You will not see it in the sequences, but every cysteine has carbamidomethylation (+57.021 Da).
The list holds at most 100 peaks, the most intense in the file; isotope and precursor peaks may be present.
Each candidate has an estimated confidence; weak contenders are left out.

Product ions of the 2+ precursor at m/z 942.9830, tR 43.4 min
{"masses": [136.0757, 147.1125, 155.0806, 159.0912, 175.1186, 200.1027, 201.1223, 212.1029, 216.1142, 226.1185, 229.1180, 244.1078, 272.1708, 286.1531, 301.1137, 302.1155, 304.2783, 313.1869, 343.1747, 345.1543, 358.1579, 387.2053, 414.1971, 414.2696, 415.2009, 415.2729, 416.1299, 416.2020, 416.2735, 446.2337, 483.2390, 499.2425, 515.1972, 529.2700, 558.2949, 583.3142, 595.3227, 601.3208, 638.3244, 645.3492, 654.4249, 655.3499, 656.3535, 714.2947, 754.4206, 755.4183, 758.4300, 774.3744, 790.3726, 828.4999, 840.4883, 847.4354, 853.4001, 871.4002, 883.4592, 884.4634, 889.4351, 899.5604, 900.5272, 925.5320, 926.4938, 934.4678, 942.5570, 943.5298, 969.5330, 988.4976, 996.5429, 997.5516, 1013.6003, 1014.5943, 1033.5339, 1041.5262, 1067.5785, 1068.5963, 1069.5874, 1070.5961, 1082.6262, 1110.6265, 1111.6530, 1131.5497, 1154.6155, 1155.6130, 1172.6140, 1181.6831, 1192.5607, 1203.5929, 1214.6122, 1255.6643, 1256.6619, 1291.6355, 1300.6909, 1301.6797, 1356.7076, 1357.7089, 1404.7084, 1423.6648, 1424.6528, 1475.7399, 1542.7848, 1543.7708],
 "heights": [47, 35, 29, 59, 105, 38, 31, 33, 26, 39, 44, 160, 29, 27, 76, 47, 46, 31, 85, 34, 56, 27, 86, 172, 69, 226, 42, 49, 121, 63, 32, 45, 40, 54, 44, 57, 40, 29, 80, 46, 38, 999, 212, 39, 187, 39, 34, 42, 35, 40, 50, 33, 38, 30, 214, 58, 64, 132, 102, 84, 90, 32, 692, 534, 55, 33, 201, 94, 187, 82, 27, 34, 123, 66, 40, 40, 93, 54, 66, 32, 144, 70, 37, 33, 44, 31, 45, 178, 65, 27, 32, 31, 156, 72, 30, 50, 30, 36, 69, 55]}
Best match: GWVWTTSALEVPPSAQR, 99%
Mods: none
Molecular formula: C86H129N23O25
Monoisotopic mass: 1883.9530 Da
Bonds covered: 12 of 16
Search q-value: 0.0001
Measured neutral mass: 1883.951 Da
Fragment matches: [(159.09, "imm(W)"), (175.12, "y1"), (200.10, "int AQ"), (201.12, "int EV-CO"), (216.11, "a2"), (229.12, "int EV"), (244.11, "b2"), (286.15, "y2-NH3"), (343.17, "b3"), (558.29, "y5"), (638.32, "y6-NH3"), (655.35, "y6"), (656.35, "y6 M+1"), (754.42, "y7"), (755.42, "y7 M+1"), (871.40, "b8-H2O"), (883.46, "y8"), (884.46, "y8 M+1"), (934.47, "precursor-NH3 2+"), (996.54, "y9"), (997.55, "y9 M+1"), (1067.58, "y10"), (1131.55, "b10"), (1154.62, "y11"), (1155.61, "y11 M+1"), (1255.66, "y12"), (1256.66, "y12 M+1"), (1356.71, "y13"), (1357.71, "y13 M+1"), (1542.78, "y14")]
Probably co-isolated: NPAQALVEMTLAEQQSR, charge 2, m/z 943.48; its peaks: b2 212.10, y10 1192.56, y11 1291.64, y12 1404.71, y13 1475.74

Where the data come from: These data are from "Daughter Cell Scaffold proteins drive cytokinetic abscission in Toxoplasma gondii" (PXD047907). The analysed material came from Toxoplasma gondii GT1. Proteins were proteolysed with trypsin. Data were collected on Q Exactive.